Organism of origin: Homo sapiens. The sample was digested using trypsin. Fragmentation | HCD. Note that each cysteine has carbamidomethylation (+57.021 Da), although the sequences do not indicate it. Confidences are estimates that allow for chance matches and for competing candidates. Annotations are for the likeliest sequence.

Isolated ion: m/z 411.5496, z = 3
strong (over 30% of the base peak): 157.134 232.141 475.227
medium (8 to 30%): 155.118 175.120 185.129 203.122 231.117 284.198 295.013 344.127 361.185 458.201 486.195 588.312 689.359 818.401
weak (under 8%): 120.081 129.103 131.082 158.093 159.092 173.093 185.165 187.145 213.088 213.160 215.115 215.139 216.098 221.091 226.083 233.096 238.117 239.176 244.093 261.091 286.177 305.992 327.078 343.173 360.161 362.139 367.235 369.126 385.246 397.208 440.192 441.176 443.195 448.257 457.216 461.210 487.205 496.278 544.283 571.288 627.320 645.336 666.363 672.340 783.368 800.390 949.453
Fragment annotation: 175.12 (y1 +R), 232.14 (y2 +G), 361.19 (y3 +E), 475.23 (y4 +N), 238.12 (y4 2+), 588.31 (y5 +L), 689.36 (y6 +T), 818.40 (y7 +E), 949.45 (y8 +M), 185.13 (b2 +AL), 284.20 (b3 +V), 544.28 (b5 +ME), 645.34 (b6 +T), 158.09 (y1-NH3), 215.12 (y2-NH3), 343.17 (y3-H2O), 457.22 (y4-H2O), 458.20 (y4-NH3), 571.29 (y5-NH3), 672.34 (y6-NH3), 800.39 (y7-H2O), 627.32 (b6-H2O), 157.13 (a2), 185.17 (int. LV-CO), 187.15 (int. TL-CO), 203.12 (int. VM-CO), 213.16 (int. LV), 215.14 (int. TL), 216.10 (int. NE-CO), 226.08 (int. NE-H2O), 231.12 (int. VM), 233.10 (int. ME-CO), 244.09 (int. NE), 261.09 (int. ME), 344.13 (int. MET-H2O), 360.16 (int. VME), 362.14 (int. MET), 461.21 (int. VMET)
Best match: ALVMETLNEGR
Confidence: firm
PTMs: none
Mass error: +3.2 ppm
Share of listed intensity explained: 80%
Backbone bonds with an ion: 9 of 10
Organism: Homo sapiens
Order taken from the database: A1-L2